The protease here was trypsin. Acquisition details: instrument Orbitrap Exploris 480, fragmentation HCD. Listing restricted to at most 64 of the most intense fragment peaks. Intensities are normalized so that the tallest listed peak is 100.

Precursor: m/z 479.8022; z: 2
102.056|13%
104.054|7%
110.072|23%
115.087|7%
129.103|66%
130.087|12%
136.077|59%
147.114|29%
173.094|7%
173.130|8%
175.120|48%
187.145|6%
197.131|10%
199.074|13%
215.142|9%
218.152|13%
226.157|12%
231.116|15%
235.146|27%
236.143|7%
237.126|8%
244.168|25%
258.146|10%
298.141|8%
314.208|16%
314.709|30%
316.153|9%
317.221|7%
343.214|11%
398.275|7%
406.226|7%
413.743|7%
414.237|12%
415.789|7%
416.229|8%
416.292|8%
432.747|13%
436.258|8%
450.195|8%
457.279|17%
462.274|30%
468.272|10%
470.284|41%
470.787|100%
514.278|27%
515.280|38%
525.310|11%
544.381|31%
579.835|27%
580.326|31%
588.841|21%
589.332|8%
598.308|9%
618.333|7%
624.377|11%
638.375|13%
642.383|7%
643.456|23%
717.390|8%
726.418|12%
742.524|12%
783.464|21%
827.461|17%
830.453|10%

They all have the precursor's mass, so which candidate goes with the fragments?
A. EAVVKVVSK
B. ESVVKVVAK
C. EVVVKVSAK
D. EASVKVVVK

B, that is, ESVVKVVAK.

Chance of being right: 0.99
Fragment assignments: a1 102.056, y1-H2O 129.103, y1-NH3 130.087, y1 147.114, b2-H2O 199.074, y2 218.152, b3-H2O 298.141, b3 316.153, y3 317.221, y4 416.292, b5-H2O 525.310, y5 544.381, b6-H2O 624.377, b6 642.383, y6 643.456, y7 742.524